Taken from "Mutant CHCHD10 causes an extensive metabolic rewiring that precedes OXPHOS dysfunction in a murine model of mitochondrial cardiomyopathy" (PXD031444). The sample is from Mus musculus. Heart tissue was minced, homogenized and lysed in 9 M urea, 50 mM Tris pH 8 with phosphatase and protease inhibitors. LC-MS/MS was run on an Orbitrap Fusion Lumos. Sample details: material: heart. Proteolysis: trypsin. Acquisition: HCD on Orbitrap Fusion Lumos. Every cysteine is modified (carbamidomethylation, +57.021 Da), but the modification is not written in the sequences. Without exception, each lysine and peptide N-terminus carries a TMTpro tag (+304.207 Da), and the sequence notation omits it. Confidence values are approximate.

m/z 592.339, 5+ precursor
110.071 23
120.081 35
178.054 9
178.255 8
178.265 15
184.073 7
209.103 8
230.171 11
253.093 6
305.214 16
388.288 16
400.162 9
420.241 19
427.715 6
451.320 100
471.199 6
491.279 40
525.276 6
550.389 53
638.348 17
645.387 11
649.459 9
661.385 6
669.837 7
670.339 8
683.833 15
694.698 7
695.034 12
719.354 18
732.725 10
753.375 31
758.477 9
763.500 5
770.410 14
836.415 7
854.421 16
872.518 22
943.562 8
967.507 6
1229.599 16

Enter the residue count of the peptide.
Length: 18 residues.

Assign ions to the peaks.
451.320 [y_1] | 550.389 [y_2] | 649.459 [y_3] | 763.500 [y_4] | 420.241 [b_1] | 491.279 [b_2] | 638.348 [b_3] | 753.375 [b_4] | 854.421 [b_5] | 967.507 [b_6] | 1229.599 [b_8] | 683.833 [b_9 2+] | 719.354 [b_10 2+] | 694.698 [b_13 3+] | 770.410 [b_15 3+] | 836.415 [b_5-H2O] | 209.103 [int(HA)] | 253.093 [int(DH)] | 400.162 [int(FDH)] | 471.199 [int(FDHA)] | 645.387 [int(PDK)] | 758.477 [int(PDKL)] | 872.518 [int(PDKLN)] | 110.071 [H immonium] | 120.081 [F immonium] | 305.214 [cleaved tag] | 695.034 [b_13 3+ iso1]

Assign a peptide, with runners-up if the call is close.
DAFDTLFDHAPDKLNVVK (99%)

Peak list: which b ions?
b1, b2, b3, b4, b5, b6, b8, b9, b10, b13 and b15.

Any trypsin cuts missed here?
Yes: after K13 (1 in all).

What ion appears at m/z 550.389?
It is y_2 at m/z 550.389: the last 2 residues (VK), charge 1+.

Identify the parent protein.
Alpha-parvin (Parva, Q9EPC1), residues 248 to 265.